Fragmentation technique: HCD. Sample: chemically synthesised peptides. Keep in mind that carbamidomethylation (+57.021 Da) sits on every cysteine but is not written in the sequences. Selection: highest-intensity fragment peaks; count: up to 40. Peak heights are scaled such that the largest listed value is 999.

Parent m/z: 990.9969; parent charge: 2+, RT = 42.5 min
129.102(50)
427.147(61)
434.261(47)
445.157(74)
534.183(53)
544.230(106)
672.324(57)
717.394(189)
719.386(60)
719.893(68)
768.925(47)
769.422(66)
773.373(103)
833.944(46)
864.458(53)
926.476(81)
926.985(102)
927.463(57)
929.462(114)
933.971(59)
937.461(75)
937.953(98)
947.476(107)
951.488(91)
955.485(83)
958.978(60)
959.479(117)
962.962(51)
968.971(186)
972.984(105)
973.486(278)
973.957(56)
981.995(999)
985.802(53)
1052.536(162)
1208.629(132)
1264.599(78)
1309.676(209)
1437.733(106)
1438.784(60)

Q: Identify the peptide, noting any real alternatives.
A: EGEEVKTGVTSFPWSSIK
Match probability: 99%

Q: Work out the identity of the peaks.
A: precursor-18^2 981.995 | y12 1309.676 | y6 717.394 | y9 1052.536 | y11 1208.629 | b9 929.462 | b5 544.230 | b7 773.373 | y17^2 M+1 926.985 | y8 951.488 | y17^2 926.476 | b12 1264.599 | b4 445.157 | y13^2 M+1 719.893 | y14^2 M+1 769.422 | b4-18 427.147 | y13^2 719.386 | b6 672.324 | y7 864.458 | y1-18 129.102 | y14^2 768.925 | y4 434.261

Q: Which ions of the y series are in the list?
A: y4, y6, y7, y8, y9, y11, y12, y13, y14 and y17.

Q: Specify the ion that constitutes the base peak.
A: That peak, m/z 981.995, is precursor-18^2: the whole peptide after loss of water.